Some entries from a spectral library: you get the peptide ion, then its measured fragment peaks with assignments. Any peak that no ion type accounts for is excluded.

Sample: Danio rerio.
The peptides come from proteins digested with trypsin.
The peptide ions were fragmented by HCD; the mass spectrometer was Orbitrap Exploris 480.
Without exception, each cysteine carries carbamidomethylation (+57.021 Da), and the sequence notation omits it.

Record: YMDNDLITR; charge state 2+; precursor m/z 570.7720
136.076/90 imm. Y
175.119/12 y1
187.145/8 int(IT-CO)
197.129/15 int(IT-H2O)
201.125/12 int(DL-CO)
215.140/10 int(IT)
229.119/9 int(DL)
267.117/50 a2
276.168/10 y2
389.252/7 y3
502.336/17 y4
617.363/10 y5
731.405/33 y6
829.406/8 y7-NH3
846.431/100 y7
977.469/32 y8
Estimated confidence: confident